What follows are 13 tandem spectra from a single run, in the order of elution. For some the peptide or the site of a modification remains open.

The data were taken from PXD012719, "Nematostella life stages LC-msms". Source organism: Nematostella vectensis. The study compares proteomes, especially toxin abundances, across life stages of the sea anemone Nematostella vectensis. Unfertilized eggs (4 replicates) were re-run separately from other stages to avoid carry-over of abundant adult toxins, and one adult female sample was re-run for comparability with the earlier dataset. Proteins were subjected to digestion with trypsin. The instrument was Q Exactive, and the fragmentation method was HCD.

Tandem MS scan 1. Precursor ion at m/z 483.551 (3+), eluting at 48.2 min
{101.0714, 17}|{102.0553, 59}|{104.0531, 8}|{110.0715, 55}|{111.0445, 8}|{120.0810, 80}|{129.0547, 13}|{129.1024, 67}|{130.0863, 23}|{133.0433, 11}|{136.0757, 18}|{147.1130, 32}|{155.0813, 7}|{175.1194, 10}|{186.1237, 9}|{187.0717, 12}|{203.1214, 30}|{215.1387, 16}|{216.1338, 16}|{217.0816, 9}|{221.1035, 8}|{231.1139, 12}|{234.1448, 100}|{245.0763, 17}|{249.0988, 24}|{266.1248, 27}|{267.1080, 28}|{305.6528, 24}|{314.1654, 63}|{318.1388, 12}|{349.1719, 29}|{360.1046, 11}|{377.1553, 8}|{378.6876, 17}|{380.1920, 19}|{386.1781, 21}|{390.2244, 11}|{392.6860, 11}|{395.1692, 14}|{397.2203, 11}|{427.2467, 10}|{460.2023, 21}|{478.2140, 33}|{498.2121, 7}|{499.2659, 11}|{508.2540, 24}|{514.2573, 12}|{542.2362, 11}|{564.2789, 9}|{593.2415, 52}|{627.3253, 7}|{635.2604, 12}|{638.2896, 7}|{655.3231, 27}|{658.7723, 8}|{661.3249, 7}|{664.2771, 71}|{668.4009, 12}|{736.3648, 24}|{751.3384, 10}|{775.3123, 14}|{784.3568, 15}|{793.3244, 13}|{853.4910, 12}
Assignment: LEHQFEADEDSK selected as M+1 (near certain)
Modified residues: none | Formula: C61H90N16O25 | Bonds covered: 9 of 11 | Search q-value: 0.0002 | From protein: Alpha-mannosidase (NEMVEDRAFT_v1g244860, A7SFA1) | Species: Nematostella vectensis
Assigned peaks:
y_1 +K	147.1130
y_2 +S	234.1448
y_3 +D	349.1719
y_4 +E	478.2140
y_5 +D	593.2415
y_6 +A	664.2771
y_7 +E	793.3244
b_3 +LEH	380.1920
b_4 +Q	508.2540
b_5 +F	655.3231
b_6 +E	784.3568
b_6++	392.6860
y_1-H2O	129.1024
y_1-NH3	130.0863
y_2-H2O	216.1338
y_4-H2O	460.2023
y_7-H2O	775.3123
y_11-H2O++	658.7723
b_5-NH3	638.2896
a_2	215.1387
a_5	627.3253
int AD	187.0717
int DE-CO	217.0816
int DE	245.0763
int EH-H2O	249.0988
int HQ	266.1248
int EH	267.1080
int DED	360.1046
int EHQ-H2O	377.1553
int EHQ	395.1692
int EHQF	542.2362
Imm-Q	101.0714
Imm-E	102.0553
Imm-H	110.0715
Imm-F	120.0810

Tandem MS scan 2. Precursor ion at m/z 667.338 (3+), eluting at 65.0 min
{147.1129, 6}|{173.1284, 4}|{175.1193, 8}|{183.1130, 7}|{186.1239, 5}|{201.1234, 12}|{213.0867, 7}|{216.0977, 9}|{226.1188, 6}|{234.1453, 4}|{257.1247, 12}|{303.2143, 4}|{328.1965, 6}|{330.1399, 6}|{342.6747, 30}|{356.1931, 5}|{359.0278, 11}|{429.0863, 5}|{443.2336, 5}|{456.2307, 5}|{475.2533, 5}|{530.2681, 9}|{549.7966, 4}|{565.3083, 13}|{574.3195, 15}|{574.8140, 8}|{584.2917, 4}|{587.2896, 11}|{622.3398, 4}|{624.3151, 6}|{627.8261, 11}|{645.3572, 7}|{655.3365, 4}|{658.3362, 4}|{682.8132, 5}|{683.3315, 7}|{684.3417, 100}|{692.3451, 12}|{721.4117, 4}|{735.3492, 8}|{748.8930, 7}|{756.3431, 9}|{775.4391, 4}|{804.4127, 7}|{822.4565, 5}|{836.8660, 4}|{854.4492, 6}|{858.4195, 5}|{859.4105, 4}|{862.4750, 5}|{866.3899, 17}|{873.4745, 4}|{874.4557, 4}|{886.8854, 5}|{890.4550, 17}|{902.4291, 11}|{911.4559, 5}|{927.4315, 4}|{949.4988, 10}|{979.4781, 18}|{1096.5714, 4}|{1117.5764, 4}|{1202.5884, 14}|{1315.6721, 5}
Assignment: KMAQDQGVSLSGIPGSGPGGR selected as M+1 (very likely)
Modified residues: none | Formula: C82H139N27O29S | Bonds covered: 8 of 20 | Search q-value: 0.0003 | From protein: Acetyltransferase component of pyruvate dehydrogenase complex (NEMVEDRAFT_v1g227398, A7SQK2) | Species: Nematostella vectensis
Assigned peaks:
y_1 +R	175.1193
y_5	443.2336
y_6 +S	530.2681
y_7 +G	587.2896
y_8 +P	684.3417
y_8++	342.6747
y_10 +GI	854.4492
b_8	858.4195
b_12	1202.5884
b_13 +I	1315.6721
b_13++	658.3362
y_6-NH3++	257.1247
b_9-H2O	927.4315

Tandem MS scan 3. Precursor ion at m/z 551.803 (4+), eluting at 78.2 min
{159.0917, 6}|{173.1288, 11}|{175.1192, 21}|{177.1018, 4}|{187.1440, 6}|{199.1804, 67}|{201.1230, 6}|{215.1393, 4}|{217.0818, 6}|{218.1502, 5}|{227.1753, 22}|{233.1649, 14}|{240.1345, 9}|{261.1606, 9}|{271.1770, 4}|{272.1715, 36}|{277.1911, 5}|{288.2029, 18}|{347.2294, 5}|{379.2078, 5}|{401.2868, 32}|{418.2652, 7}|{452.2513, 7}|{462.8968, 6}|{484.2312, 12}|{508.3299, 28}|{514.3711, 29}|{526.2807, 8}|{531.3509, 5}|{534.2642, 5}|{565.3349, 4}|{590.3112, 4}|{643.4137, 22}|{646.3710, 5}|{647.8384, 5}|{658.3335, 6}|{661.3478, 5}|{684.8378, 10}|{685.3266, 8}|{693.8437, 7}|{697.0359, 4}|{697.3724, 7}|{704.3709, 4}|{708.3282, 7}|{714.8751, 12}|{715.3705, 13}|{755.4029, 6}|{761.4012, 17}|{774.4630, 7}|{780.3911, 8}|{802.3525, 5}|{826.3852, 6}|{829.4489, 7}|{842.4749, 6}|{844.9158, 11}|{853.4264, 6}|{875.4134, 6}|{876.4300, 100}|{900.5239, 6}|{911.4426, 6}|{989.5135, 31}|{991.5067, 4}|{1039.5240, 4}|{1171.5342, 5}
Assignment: IFEKPKKDPSEEMEILLR selected as M+2 (near certain)
Modified residues: none | Formula: C99H164N24O30S | Bonds covered: 9 of 17 | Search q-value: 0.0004 | From protein: non-specific serine/threonine protein kinase (NEMVEDRAFT_v1g135493, A7SWM6) | Species: Nematostella vectensis
Assigned peaks:
y_1 +R	175.1192
y_2 +L	288.2029
y_3 +L	401.2868
y_4 +I	514.3711
y_5 +E	643.4137
y_7++ +EM	452.2513
y_17+++	697.0359
b_2 +IF	261.1606
b_12++	714.8751
b_13++ +M	780.3911
b_14++ +E	844.9158
y_2-NH3	271.1770
a_2	233.1649
y_17+++ iso1	697.3724
b_12++ iso1	715.3705

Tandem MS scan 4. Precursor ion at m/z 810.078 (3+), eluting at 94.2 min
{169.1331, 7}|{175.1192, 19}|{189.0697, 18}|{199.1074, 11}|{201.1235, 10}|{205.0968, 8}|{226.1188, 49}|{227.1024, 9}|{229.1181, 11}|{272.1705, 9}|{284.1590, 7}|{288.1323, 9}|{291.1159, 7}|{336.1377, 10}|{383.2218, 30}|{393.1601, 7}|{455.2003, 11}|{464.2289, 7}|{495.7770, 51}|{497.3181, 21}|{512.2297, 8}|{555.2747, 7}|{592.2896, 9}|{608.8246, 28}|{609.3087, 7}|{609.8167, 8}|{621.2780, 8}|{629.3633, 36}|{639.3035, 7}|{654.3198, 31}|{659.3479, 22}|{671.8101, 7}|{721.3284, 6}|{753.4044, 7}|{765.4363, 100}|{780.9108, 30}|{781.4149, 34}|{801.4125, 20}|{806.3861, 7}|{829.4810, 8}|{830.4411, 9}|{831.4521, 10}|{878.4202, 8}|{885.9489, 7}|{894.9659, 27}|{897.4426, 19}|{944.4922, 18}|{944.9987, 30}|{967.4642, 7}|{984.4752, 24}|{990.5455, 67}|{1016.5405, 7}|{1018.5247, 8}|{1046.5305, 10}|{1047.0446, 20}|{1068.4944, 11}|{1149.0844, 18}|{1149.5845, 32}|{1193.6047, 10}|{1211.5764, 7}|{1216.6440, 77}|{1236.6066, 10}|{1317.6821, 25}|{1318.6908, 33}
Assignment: MGFGFVEVGSVTPEPQPGNPKPR selected as M+1 (near certain)
Modified residues: none | Formula: C109H167N29O32S | Bonds covered: 14 of 22 | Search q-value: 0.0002 | From protein: Dihydroorotate dehydrogenase (quinone), mitochondrial (NEMVEDRAFT_v1g171857, A7SLG1) | Species: Nematostella vectensis
Assigned peaks:
y_1 +R	175.1192
y_2 +P	272.1705
y_4 +PK	497.3181
y_7 +PGN	765.4363
y_7++	383.2218
y_9 +PQ	990.5455
y_9++	495.7770
y_11 +PE	1216.6440
y_11++	608.8246
y_12 +T	1317.6821
y_12++	659.3479
y_15++ +GSV	780.9108
y_16++ +V	830.4411
y_17++ +E	894.9659
y_18++ +V	944.4922
y_20++ +GF	1046.5305
b_2 +MG	189.0697
b_3 +F	336.1377
b_4 +G	393.1601
b_6 +FV	639.3035
b_12	1211.5764
y_17-H2O++	885.9489
b_6-H2O	621.2780
int TP	199.1074
int VT	201.1235
int GF	205.0968
int PQ	226.1188
int PE	227.1024
int VE	229.1181
y_15++ iso1	781.4149
y_18++ iso1	944.9987
y_12 iso1	1318.6908

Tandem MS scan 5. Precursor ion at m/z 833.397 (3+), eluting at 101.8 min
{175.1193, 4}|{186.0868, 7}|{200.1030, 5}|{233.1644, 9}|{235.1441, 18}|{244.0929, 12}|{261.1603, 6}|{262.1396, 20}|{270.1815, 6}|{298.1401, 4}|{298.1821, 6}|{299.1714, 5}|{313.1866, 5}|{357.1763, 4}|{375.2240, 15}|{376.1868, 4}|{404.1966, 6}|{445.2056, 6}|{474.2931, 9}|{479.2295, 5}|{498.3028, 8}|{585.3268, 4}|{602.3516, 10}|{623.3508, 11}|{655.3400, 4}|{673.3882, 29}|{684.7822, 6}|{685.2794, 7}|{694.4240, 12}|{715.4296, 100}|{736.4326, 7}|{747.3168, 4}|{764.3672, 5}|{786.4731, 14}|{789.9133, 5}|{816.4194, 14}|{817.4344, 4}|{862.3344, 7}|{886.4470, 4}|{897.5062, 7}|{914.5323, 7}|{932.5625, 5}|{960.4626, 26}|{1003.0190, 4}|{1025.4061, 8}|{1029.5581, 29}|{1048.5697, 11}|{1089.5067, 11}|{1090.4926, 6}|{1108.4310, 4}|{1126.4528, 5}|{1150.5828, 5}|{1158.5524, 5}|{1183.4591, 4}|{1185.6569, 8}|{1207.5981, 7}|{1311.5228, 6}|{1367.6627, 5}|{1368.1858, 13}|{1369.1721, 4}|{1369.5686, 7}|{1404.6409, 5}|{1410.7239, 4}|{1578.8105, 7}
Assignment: YVDMHTDYTGQGVDQLAQVIDK selected as M+2 (near certain)
Modified residues: none | Formula: C108H166N28O38S | Bonds covered: 14 of 21 | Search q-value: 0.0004 | From protein: Thymidylate synthase (NEMVEDRAFT_v1g227987, A7RH38) | Species: Nematostella vectensis
Assigned peaks:
y_2 +DK	262.1396
y_3 +I	375.2240
y_4 +V	474.2931
y_5 +Q	602.3516
y_6 +A	673.3882
y_7 +L	786.4731
y_8 +Q	914.5323
y_9 +D	1029.5581
y_11 +GV	1185.6569
b_6	747.3168
b_7 +D	862.3344
b_8 +Y	1025.4061
b_9 +T	1126.4528
b_11 +GQ	1311.5228
b_12++ +G	684.7822
y_5-NH3	585.3268
y_8-NH3	897.5062
y_21-NH3++	1158.5524
a_2	235.1441
int AQV	299.1714
int QLA	313.1866
int DQL	357.1763
b_12++ iso1	685.2794

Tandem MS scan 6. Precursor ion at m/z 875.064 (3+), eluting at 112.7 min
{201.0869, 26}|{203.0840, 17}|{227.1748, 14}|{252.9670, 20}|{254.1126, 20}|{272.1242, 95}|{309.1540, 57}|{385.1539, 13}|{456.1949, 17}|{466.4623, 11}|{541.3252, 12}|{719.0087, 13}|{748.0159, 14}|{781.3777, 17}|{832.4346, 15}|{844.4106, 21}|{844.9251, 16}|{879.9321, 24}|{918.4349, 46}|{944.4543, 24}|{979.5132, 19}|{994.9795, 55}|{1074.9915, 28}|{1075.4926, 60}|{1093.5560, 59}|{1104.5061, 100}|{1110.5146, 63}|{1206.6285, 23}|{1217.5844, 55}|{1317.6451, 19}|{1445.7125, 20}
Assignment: EAAMAC[Carbamidomethyl]TEAIEEVIGEHYDSQLR selected as M+1 (near certain)
Modified residues: carbamidomethylation on C6 | Formula: C109H172N30O41S2 | Bonds covered: 13 of 22 | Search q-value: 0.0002 | From protein: Uncharacterized protein (NEMVEDRAFT_v1g93888, A7RUK7) | Species: Nematostella vectensis
Assigned peaks:
y_6	781.3777
y_7 +H	918.4349
y_9 +GE	1104.5061
y_10 +I	1217.5844
y_12 +EV	1445.7125
y_14++ +IE	844.4106
y_15++ +A	879.9321
y_16++ +E	944.4543
y_17++ +T	994.9795
y_18++ +C[Carbamidomethyl]	1074.9915
y_19++ +A	1110.5146
b_2 +EA	201.0869
b_3 +A	272.1242
b_3-H2O	254.1126
b_4-H2O	385.1539
b_5-H2O	456.1949
int AM	203.0840
y_18++ iso1	1075.4926

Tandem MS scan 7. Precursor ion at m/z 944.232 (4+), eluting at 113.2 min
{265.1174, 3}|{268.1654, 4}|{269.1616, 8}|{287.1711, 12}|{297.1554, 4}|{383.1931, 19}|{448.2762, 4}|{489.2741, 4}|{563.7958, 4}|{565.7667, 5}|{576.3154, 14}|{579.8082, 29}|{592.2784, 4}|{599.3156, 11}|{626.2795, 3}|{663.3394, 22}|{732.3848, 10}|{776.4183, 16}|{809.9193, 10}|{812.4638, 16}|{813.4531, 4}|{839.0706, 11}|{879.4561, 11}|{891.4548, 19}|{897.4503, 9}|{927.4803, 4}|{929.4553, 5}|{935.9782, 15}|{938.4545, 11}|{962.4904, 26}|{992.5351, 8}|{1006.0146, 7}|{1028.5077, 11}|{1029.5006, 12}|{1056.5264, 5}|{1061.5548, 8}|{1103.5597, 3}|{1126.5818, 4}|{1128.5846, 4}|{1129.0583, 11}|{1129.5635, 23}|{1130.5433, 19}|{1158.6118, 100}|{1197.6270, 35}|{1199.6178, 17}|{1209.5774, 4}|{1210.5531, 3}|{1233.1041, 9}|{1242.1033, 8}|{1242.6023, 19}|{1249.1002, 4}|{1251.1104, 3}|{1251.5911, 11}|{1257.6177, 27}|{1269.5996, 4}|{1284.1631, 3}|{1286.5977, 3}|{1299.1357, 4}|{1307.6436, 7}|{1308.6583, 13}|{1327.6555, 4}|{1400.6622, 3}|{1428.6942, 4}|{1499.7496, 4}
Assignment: HKLFTALDEAAPPQC[Carbamidomethyl]IFATNTSSIPVADISSVTNR selected as M+2 (very likely)
Modified residues: carbamidomethylation on C15 | Formula: C165H263N45O54S | Bonds covered: 13 of 34 | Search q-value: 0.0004 | From protein: 3-hydroxyacyl-CoA dehydrogenase (NEMVEDRAFT_v1g200530, A7RQC1) | Species: Nematostella vectensis
Assigned peaks:
y_4	489.2741
y_5 +S	576.3154
y_6 +S	663.3394
y_7 +I	776.4183
y_8 +D	891.4548
y_9 +A	962.4904
y_10 +V	1061.5548
y_11 +P	1158.6118
y_11++	579.8082
b_10	1126.5818
b_10++	563.7958
b_11 +A	1197.6270
b_11++	599.3156
b_18++	1006.0146
b_19++ +T	1056.5264
b_23++	1251.1104
b_24++ +I	1307.6436
b_23-H2O++	1242.1033
b_23-NH3++	1242.6023
b_24-NH3++	1299.1357
int PVA	268.1654
int PVAD	383.1931

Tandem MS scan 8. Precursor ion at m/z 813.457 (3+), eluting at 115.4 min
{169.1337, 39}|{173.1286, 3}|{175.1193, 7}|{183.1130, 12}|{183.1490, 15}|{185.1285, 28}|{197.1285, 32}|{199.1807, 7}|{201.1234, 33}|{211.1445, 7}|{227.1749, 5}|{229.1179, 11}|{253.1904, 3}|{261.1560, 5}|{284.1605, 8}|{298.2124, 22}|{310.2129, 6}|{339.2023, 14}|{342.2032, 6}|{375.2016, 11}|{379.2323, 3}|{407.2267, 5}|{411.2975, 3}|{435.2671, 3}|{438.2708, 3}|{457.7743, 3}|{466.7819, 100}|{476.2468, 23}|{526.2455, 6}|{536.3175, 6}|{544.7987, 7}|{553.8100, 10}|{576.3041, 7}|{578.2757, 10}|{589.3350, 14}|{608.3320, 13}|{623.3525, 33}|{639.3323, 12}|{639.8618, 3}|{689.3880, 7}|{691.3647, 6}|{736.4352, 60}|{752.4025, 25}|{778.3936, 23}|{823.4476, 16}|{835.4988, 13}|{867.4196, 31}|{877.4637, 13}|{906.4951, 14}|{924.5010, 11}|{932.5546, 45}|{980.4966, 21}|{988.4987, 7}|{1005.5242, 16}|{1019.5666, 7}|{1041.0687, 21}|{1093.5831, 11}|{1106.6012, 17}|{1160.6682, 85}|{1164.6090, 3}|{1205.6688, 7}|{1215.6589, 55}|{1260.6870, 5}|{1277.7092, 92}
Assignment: MASHVLLATLSVPIQVSLSNTEK (very likely)
Modified residues: none | Formula: C107H184N28O34S | Bonds covered: 11 of 22 | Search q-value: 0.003 | From protein: Eukaryotic translation initiation factor 3 subunit A (v1g190699, A7SK48) | Species: Nematostella vectensis
Assigned peaks:
y_5	578.2757
y_6 +L	691.3647
y_7 +S	778.3936
y_8 +V	877.4637
y_9 +Q	1005.5242
y_11 +PI	1215.6589
y_11++	608.3320
b_5	526.2455
b_6 +L	639.3323
b_7 +L	752.4025
b_8 +A	823.4476
b_9 +T	924.5010
y_9-NH3	988.4987
b_9-H2O	906.4951
b_10-H2O	1019.5666
b_11-H2O	1106.6012
b_11-H2O++	553.8100
b_12-H2O	1205.6688
int SVP	284.1605
int LLA	298.2124
int VPI	310.2129
int PIQ	339.2023
int VPIQ	438.2708

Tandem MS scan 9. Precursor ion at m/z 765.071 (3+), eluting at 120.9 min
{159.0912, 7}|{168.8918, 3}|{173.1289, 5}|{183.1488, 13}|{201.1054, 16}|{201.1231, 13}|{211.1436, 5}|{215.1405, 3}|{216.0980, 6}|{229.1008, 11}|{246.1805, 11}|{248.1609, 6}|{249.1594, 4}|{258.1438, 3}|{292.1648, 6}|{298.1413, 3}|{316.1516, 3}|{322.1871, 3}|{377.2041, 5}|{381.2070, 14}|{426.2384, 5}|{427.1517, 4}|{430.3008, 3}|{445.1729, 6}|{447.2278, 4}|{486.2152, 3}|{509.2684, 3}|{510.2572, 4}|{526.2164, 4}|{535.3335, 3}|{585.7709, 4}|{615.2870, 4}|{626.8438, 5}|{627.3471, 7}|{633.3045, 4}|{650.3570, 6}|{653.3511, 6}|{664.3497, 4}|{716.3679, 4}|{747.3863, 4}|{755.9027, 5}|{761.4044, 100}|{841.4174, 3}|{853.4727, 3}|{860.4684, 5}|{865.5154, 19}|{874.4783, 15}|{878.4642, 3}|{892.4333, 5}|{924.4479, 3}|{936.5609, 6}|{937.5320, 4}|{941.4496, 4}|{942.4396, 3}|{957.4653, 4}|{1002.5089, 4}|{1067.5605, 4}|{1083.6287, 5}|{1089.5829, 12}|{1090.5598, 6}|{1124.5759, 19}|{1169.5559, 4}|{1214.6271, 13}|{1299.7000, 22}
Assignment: SDLSTFQITPISQIPSSLTEK selected as M+1 (very likely)
Modified residues: none | Formula: C101H166N24O36 | Bonds covered: 9 of 20 | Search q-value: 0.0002 | From protein: Uncharacterized protein (NEMVEDRAFT_v1g211304, A7SF37) | Species: Nematostella vectensis
Assigned peaks:
y_3 +TEK	377.2041
y_6 +SSL	664.3497
y_7 +P	761.4044
y_7++	381.2070
y_8 +I	874.4783
y_10 +SQ	1089.5829
y_12 +PI	1299.7000
y_12++	650.3570
b_3 +SDL	316.1516
b_8	892.4333
b_10 +TP	1090.5598
y_2-H2O	258.1438
b_3-H2O	298.1413
b_5-H2O	486.2152
int LS-CO	173.1289
int PI-CO	183.1488
int LS	201.1231
int PI	211.1436
int IT	215.1405
int SQ	216.0980
int PISQ	426.2384

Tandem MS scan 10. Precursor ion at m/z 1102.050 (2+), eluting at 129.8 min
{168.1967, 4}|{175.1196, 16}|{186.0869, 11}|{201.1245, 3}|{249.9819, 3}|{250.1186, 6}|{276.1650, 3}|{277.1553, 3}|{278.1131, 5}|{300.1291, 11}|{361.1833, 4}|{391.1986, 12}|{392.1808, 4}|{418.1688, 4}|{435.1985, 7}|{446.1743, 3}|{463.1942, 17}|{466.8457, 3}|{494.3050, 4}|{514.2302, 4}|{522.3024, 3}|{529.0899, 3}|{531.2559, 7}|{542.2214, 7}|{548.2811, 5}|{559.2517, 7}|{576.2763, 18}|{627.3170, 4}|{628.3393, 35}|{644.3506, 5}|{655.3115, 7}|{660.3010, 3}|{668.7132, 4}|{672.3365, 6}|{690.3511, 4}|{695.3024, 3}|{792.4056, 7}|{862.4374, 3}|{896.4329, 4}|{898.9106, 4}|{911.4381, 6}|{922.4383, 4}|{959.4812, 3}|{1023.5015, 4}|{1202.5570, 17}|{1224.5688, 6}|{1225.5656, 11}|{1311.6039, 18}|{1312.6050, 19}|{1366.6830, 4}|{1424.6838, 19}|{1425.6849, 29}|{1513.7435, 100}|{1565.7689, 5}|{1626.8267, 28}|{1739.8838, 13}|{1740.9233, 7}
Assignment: ANNYILPTLYQGMYNAVTR selected as M+1 (near certain)
Modified residues: none | Formula: C99H152N26O29S | Bonds covered: 9 of 18 | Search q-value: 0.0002 | From protein: NADP-dependent oxidoreductase domain-containing protein (NEMVEDRAFT_v1g166341, A7S4K0) | Species: Nematostella vectensis
Assigned peaks:
y_1 +R	175.1196
y_2 +T	276.1650
y_8	911.4381
y_10 +YQ	1202.5570
y_13 +PTL	1513.7435
y_14 +L	1626.8267
b_2 +AN	186.0869
b_3 +N	300.1291
b_4 +Y	463.1942
b_5 +I	576.2763
b_5-NH3	559.2517
b_6-NH3	672.3365
a_4	435.1985
a_5	548.2811
int VT	201.1245
int NY-CO	250.1186
int YI	277.1553
int NY	278.1131
int NYI	391.1986

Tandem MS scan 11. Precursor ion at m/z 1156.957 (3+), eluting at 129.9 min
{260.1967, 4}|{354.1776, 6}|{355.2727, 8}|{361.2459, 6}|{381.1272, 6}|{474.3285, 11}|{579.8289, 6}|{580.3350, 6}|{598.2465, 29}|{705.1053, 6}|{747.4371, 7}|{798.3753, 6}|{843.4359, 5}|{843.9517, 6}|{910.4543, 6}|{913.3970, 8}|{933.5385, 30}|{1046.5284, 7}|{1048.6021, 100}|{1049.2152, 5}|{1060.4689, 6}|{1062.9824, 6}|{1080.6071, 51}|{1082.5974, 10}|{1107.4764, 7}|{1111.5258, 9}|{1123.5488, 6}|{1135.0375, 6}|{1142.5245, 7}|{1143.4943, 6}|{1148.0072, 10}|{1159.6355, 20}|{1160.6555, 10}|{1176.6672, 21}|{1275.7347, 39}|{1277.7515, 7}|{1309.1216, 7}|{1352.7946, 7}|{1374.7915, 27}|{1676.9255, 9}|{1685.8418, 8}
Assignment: KLIQTYSVFPQQEDISDVVVQPYNSILTLK selected as M+3 (very likely)
Modified residues: none | Formula: C159H253N37O49 | Bonds covered: 11 of 29 | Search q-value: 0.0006 | From protein: Tubulin gamma chain (NEMVEDRAFT_v1g173802, A7SSE3) | Species: Nematostella vectensis
Assigned peaks:
y_2 +LK	260.1967
y_3 +T	361.2459
y_4 +L	474.3285
y_9	1048.6021
y_10 +Q	1176.6672
y_11 +V	1275.7347
y_12 +V	1374.7915
b_3 +KLI	355.2727
b_6 +QTY	747.4371
b_8 +SV	933.5385
b_9 +F	1080.6071
b_18++	1046.5284
y_10-H2O++	579.8289
b_10-H2O	1159.6355
b_10-NH3	1160.6555
b_10-H2O++	580.3350
int PQQ	354.1776
int PQQED	598.2465

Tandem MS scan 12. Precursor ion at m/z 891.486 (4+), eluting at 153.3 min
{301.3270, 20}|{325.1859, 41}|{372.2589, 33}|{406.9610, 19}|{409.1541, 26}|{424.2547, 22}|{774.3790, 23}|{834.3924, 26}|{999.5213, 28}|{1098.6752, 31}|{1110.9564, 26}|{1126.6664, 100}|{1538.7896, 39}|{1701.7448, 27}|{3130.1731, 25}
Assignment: FLDRLPTLVAPGGIVVLTC[Carbamidomethyl]PFTWLEEYTPKK selected as M+2 (toss-up)
Assigned peaks:
y_3 +PKK	372.2589
y_12	1538.7896
b_10	1126.6664
int VAPG	325.1859
int PGGIV	424.2547
int PFTWLE	774.3790

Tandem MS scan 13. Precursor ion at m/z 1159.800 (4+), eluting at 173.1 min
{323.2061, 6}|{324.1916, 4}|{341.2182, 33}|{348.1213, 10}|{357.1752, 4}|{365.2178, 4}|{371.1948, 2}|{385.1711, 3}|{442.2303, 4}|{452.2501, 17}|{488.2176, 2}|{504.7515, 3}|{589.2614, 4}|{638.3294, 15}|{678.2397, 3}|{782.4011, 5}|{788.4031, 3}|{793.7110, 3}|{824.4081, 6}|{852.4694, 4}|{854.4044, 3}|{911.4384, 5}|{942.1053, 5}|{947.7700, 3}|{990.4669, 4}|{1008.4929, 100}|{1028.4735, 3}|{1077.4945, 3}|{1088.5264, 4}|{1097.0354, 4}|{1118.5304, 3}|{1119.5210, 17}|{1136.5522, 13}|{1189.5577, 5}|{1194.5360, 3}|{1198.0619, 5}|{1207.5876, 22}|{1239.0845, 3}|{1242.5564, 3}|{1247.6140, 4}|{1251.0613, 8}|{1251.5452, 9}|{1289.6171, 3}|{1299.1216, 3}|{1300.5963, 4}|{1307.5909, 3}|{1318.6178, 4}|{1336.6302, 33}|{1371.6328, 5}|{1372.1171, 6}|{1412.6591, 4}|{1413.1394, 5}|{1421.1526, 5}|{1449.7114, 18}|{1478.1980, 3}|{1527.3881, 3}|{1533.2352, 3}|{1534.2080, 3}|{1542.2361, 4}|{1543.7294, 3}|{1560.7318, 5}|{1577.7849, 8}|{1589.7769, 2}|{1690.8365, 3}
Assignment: none found